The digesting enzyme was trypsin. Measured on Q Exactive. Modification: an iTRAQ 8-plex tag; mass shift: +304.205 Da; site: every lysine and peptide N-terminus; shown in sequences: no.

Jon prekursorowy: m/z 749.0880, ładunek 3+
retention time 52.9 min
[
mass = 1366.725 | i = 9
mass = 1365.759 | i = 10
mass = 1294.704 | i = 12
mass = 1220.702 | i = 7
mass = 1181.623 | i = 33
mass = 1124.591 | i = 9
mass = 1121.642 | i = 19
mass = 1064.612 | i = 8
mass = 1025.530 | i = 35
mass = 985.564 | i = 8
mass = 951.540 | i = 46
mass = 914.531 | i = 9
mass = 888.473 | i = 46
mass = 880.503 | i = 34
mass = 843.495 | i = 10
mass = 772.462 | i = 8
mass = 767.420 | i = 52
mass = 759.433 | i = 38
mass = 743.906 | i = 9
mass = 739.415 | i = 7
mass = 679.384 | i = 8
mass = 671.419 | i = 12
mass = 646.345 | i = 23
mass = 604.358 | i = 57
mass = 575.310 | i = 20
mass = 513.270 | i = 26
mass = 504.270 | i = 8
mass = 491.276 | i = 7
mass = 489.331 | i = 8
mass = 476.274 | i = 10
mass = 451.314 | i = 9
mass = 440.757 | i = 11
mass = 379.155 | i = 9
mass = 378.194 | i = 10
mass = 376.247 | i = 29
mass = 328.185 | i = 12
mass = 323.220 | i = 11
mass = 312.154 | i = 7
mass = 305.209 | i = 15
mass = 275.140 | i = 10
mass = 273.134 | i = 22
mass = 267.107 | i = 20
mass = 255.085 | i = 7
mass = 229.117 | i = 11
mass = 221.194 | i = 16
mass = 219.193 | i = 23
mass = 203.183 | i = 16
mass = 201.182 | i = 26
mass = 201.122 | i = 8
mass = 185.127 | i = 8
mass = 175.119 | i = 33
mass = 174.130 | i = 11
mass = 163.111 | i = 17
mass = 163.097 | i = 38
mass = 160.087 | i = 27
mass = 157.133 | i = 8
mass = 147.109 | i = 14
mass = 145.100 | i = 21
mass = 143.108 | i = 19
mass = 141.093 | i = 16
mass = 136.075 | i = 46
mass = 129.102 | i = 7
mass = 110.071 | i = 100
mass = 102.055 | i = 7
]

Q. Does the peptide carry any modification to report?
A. No, none to report.

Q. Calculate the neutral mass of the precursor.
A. Neutral mass: 2244.242 Da; formula: (m/z − 1.00728) × 3.

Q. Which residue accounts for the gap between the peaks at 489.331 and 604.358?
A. Observed difference: 115.027. Matching residue: aspartate (D). Residue mass: 115.027.

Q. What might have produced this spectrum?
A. ALDYLAIGVHELAAISER
Match confidence: 0.99
Next best: none

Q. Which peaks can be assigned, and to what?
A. 175.119 -> y1, 504.270 -> y4, 575.310 -> y5, 646.345 -> y6, 759.433 -> y7, 888.473 -> y8, 1025.530 -> y9, 513.270 -> y9^2, 1124.591 -> y10, 1181.623 -> y11, 1294.704 -> y12, 1365.759 -> y13, 376.247 -> b1, 489.331 -> b2, 604.358 -> b3, 767.420 -> b4, 880.503 -> b5, 951.540 -> b6, 1064.612 -> b7, 1121.642 -> b8, 1220.702 -> b9, 679.384 -> b10^2, 743.906 -> b11^2, 157.133 -> internal-LA-CO, 185.127 -> internal-LA, 201.122 -> internal-IS, 229.117 -> internal-LD, 267.107 -> internal-HE, 102.055 -> imm. E, 110.071 -> imm. H, 136.075 -> imm. Y, 305.209 -> intact tag

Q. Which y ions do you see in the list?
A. y1, y4, y5, y6, y7, y8, y9, y10, y11, y12 and y13.

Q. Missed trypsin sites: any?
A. There are none.

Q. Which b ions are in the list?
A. b1, b2, b3, b4, b5, b6, b7, b8, b9, b10 and b11.

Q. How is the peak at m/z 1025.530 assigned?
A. m/z: 1025.530 | Ion: y9 | Description: the last 9 residues (HELAAISER), charge 1+